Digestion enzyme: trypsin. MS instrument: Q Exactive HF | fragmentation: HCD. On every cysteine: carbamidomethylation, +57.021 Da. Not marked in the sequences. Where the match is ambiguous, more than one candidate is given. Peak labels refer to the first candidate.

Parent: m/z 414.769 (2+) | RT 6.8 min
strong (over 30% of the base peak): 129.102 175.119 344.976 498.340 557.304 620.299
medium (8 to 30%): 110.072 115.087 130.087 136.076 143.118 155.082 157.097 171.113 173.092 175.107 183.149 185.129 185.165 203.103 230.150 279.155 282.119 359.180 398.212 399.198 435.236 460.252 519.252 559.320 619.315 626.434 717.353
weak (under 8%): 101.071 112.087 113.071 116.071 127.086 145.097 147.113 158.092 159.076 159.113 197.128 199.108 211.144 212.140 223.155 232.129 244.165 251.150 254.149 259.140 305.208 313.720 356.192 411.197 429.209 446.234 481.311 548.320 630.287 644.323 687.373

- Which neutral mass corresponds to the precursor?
  827.523 Da, the result of (m/z minus 1.00728) times 2.

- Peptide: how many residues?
  The peptide is 7 residues long.

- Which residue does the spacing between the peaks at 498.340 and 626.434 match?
  Spacing 128.094 -> lysine (K), residue mass 128.095.

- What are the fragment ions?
  m/z 175.12: y1
m/z 498.34: y4
m/z 626.43: y5
m/z 313.72: y5(2+)
m/z 203.10: b2
m/z 158.09: y1-17
m/z 481.31: y4-17
m/z 305.21: y5-17(2+)
m/z 175.11: a2
m/z 112.09: R-17 immonium

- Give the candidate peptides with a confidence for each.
  TTKPLLR
Certainty: 0.85